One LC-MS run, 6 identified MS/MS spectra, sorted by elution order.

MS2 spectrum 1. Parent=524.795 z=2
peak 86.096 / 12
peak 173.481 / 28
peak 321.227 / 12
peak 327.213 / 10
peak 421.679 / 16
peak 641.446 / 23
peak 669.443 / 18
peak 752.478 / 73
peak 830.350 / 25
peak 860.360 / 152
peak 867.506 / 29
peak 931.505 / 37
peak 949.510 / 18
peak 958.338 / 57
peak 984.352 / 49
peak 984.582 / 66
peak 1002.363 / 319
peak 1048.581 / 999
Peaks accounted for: 669.443 (b6) | 931.505 (b8) | 752.478 (b7-CH4SO) | 867.506 (b8-CH4SO) | 641.446 (a6) | 1048.581 (precursor) | 86.096 (L/I immonium)
Call: RIKATVM[Oxidation]DV
Probability correct: 90%
Other contenders: none
Explained intensity: 61%

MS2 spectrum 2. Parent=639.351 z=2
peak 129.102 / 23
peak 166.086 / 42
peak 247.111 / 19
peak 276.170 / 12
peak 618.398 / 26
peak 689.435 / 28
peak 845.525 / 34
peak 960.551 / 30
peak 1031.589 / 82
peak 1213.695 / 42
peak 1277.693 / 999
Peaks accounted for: 618.398 (y5) | 689.435 (y6) | 845.525 (y8) | 960.551 (y9) | 1031.589 (y10) | 247.111 (b2) | 129.102 (y1-H2O) | 1277.693 (precursor)
Call: VM[Oxidation]ADGVAPVFKK
Probability correct: 90%
Other contenders: none
Explained intensity: 93%

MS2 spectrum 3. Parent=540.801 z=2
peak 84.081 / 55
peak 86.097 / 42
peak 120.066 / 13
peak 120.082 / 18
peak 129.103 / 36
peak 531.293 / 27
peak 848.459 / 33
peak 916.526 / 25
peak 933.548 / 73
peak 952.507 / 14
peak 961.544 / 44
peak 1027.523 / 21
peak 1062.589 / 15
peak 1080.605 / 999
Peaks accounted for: 120.066 (y1) | 952.507 (y8) | 848.459 (b7) | 961.544 (b8) | 84.081 (K-NH3 immonium) | 86.097 (L/I immonium) | 120.082 (F immonium)
Call: KLDKESFLT
Probability correct: 90%
Other contenders: none
Explained intensity: 16%

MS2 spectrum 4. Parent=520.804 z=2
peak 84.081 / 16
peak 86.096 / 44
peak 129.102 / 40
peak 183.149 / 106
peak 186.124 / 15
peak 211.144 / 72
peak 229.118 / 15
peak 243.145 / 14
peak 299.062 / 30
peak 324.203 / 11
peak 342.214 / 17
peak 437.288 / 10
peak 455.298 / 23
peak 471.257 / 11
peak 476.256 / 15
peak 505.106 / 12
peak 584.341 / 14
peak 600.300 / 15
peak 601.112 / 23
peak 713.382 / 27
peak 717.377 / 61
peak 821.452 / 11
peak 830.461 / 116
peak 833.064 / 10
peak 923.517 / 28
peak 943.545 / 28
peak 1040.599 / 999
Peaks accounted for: 717.377 (y7) | 830.461 (y8) | 943.545 (y9) | 211.144 (b2) | 923.517 (b9) | 229.118 (y2-H2O) | 183.149 (a2) | 1040.599 (precursor) | 243.145 (internal GGK) | 342.214 (internal GGKV) | 84.081 (K-NH3 immonium) | 86.096 (L/I immonium)
Call: PLIGGKVEEV
Probability correct: 90%
Other contenders: none
Explained intensity: 85%

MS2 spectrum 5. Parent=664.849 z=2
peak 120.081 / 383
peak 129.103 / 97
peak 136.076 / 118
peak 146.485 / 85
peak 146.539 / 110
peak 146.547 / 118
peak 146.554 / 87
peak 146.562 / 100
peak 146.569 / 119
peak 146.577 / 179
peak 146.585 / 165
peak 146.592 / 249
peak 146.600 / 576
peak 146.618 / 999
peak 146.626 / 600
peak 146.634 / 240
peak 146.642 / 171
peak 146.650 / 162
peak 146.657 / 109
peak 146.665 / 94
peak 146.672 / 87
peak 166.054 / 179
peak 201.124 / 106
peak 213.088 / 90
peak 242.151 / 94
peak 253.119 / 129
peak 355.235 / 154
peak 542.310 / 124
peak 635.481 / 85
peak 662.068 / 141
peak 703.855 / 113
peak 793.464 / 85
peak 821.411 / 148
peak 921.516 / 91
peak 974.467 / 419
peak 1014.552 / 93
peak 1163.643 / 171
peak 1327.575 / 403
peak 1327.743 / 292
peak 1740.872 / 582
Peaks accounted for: 166.054 (y1) | 974.467 (y8) | 242.151 (b2) | 355.235 (b3) | 793.464 (b7) | 921.516 (b8) | 1163.643 (b10)
Call: QLIPNVQQLEM[Oxidation]
Probability correct: 90%
Other contenders: none
Explained intensity: 14%

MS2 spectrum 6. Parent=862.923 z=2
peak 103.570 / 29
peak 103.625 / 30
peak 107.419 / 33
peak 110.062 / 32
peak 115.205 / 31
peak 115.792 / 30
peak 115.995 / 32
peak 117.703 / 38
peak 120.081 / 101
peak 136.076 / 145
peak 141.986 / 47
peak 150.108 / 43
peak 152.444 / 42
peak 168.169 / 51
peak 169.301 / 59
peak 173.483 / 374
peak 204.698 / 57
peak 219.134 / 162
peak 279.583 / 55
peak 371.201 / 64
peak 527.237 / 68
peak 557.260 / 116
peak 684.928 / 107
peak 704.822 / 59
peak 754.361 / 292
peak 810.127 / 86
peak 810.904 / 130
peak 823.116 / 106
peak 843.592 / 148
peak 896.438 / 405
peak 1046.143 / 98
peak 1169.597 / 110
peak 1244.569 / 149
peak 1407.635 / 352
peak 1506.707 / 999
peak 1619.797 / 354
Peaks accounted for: 219.134 (y2) | 557.260 (b5) | 896.438 (b8) | 1244.569 (b11) | 1407.635 (b12) | 1506.707 (b13) | 1619.797 (b14) | 120.081 (F immonium) | 136.076 (Y immonium)
Call: ALQEDPLESFNYVLS
Probability correct: 90%
Other contenders: none
Explained intensity: 55%

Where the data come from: The biological material was derived from Homo sapiens. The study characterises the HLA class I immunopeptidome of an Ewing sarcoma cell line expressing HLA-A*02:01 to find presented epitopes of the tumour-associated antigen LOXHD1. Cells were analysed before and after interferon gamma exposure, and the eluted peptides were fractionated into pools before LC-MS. Experimental condition: run type: fraction series; strain: SK-N-MC expressing HLA-A*02:01; material: cells; health: Ewing sarcoma; treatment: untreated; extract: HLA class I peptides (bb7.2 immunoprecipitation); fraction: 8. The peptides were not produced by a protease digestion step. MS used: Orbitrap Fusion.